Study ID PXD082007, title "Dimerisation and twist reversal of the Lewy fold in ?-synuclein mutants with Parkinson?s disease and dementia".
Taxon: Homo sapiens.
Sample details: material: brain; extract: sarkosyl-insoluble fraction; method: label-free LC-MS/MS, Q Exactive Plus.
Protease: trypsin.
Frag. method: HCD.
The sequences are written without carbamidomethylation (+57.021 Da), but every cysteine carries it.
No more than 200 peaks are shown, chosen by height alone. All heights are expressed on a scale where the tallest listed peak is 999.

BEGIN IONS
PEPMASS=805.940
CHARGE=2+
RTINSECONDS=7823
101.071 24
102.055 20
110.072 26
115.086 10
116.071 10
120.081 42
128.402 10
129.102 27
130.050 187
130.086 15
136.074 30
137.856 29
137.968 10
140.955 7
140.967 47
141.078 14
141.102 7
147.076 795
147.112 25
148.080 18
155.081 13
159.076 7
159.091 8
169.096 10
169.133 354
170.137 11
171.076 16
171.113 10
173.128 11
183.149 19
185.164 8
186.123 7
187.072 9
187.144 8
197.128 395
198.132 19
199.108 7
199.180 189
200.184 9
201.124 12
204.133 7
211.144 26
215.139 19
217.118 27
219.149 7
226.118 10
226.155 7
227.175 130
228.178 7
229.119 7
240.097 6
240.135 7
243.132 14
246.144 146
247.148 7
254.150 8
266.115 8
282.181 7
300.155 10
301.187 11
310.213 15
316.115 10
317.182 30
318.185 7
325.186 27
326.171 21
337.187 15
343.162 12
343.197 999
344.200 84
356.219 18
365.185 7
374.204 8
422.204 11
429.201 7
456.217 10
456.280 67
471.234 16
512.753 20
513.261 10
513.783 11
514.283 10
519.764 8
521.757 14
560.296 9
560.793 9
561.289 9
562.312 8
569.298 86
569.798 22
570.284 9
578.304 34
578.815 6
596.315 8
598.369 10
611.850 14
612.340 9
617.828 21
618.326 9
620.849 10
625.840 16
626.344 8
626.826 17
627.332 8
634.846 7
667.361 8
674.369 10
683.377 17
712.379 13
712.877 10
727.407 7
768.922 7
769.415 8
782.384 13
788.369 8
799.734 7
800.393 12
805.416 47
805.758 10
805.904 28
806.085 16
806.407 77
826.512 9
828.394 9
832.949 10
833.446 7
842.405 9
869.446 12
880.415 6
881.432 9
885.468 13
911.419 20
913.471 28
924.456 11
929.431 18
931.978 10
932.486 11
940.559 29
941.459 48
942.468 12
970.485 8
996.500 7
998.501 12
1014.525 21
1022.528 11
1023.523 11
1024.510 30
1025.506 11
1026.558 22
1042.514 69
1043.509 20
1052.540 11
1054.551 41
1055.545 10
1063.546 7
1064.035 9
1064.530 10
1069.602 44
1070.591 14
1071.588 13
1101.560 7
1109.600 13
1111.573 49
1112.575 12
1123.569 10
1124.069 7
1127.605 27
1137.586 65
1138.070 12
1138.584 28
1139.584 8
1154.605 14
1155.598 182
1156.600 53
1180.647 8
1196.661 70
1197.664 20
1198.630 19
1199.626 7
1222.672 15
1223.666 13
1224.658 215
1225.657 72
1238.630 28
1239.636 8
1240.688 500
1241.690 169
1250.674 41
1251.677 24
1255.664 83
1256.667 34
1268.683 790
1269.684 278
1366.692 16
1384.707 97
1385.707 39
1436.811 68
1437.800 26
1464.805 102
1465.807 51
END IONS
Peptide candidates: {"LLEGEENRITIPVQ": "99%"}
Calculated mass: 1609.8675 Da
Bonds covered: 12 of 13
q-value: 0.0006
From protein: Glial fibrillary acidic protein (GFAP, P14136)
Location: 369-382
Precursor neutral mass: 1609.865 Da
Cleavage: one end was not made by the enzyme
Stretches of unproven order: none
Fragment matches:
101.071	immonium Q
102.055	immonium E
130.050	y1-NH3
147.076	y1
148.080	y1 13C
159.076	internal-EG-CO
169.133	internal-PV-CO
170.137	internal-PV-CO 13C
183.149	internal-IP-CO
187.072	internal-EG
187.144	internal-IT-CO
197.128	internal-PV
198.132	internal-PV 13C
199.180	a2
200.184	a2 13C
211.144	internal-IP
215.139	internal-IT
227.175	b2
228.178	b2 13C
229.119	y2-NH3
243.132	internal-LE
246.144	y2
247.148	y2 13C
300.155	internal-LEG
310.213	internal-IPV
316.115	internal-EGE
325.186	y3-H2O
326.171	y3-NH3
343.197	y3
344.200	y3 13C
356.219	b3
429.201	internal-LEGE
456.280	y4
471.234	b8^2
569.298	b10-H2O^2
569.798	b10-H2O^2 13C
578.304	b10^2
625.840	b11-H2O^2
626.344	b11-H2O^2 13C
634.846	b11^2
674.369	b12-H2O^2
683.377	b12^2
826.512	y7
913.471	a8
940.559	y8
941.459	b8
942.468	b8 13C
1026.558	a9
1054.551	b9
1069.602	y9
1127.605	a10
1137.586	b10-H2O
1138.584	b10-H2O 13C
1139.584	b10-H2O 13C2
1155.598	b10
1156.600	b10 13C
1198.630	y10
1199.626	y10 13C
1238.630	y11-NH3
1239.636	y11-NH3 13C
1240.688	a11
1241.690	a11 13C
1250.674	b11-H2O
1251.677	b11-H2O 13C
1255.664	y11
1256.667	y11 13C
1268.683	b11
1269.684	b11 13C
1366.692	y12-H2O
1384.707	y12
1385.707	y12 13C
1436.811	a13
1464.805	b13
1465.807	b13 13C